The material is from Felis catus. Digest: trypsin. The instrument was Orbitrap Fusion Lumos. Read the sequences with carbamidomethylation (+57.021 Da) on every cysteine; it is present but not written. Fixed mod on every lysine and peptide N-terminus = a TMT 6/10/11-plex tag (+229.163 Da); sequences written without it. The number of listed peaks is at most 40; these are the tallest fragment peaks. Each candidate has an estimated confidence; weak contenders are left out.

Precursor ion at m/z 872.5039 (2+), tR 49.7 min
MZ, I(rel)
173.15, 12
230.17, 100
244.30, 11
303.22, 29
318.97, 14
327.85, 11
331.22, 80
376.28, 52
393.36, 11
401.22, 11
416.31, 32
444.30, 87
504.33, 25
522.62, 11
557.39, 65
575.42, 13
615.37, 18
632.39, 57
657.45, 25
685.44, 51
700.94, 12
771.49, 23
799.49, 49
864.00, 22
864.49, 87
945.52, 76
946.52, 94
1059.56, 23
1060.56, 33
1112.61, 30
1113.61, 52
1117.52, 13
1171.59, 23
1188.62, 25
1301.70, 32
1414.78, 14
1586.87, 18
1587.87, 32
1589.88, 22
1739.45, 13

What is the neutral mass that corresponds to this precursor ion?
Using (m/z − 1.00728) × 2, the mass is 1742.993 Da.

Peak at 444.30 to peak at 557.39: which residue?
The gap is 113.09, which matches leucine or isoleucine (L/I), residue mass 113.08.

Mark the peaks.
230.17  intact tag
444.30  b2+
331.22  b1+
945.52  y6+
557.39  b3+
632.39  y3+
376.28  y1+
685.44  b4+
799.49  b5+
416.31  a2+
1112.61  b8+
303.22  a1+
504.33  y2+
657.45  a4+
771.49  a5+
1059.56  y7+
864.00  prec-NH3++
615.37  y3-NH3+

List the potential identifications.
TIIQNPTDQQK
Certainty: confident

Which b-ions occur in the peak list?
b1, b2, b3, b4, b5 and b8.

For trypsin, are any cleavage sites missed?
There are none.